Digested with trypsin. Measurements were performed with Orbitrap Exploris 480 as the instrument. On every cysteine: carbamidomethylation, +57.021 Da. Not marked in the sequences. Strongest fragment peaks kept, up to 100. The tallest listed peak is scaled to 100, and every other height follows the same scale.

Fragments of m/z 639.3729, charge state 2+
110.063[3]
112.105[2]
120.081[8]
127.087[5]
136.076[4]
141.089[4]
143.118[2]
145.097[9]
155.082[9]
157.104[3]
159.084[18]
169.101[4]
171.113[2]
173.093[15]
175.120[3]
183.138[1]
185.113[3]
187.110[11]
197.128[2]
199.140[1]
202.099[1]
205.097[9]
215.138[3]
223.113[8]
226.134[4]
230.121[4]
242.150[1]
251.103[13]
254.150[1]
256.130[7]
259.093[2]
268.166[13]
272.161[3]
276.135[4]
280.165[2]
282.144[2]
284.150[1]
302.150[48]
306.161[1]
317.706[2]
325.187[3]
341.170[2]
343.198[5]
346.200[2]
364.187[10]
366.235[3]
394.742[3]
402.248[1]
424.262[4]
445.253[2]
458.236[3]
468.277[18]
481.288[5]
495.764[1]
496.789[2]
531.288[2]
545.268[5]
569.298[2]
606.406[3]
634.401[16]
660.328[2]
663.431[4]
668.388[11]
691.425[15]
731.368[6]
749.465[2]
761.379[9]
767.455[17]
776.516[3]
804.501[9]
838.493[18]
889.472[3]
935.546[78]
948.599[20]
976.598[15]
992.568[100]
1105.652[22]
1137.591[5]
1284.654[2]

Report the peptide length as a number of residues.
It contains 12 residues.

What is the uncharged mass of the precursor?
Using (m/z − 1.00728) × 2, the mass is 1276.731 Da.

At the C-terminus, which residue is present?
Residue: tryptophan (W).

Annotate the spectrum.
{"205.097": "y1 +W", "302.150": "y2 +P", "668.388": "y5 +RPL", "767.455": "y6 +V", "838.493": "y7 +A", "935.546": "y8 +P", "468.277": "y8(2+)", "992.568": "y9 +G", "496.789": "y9(2+)", "1105.652": "y10 +L", "173.093": "b2 +AT", "343.198": "b4 +LG", "976.598": "b10", "155.082": "b2-H2O", "268.166": "b3-H2O", "325.187": "b4-H2O", "145.097": "a2", "948.599": "a10", "143.118": "internal LG-CO", "171.113": "internal LG", "197.128": "internal TL-H2O", "215.138": "internal TL", "254.150": "internal TLG-H2O", "272.161": "internal TLG", "634.401": "internal PAVRPL"}

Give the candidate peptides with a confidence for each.
- ATLGPAVRPLPW [99%]

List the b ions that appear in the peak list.
b2, b4 and b10.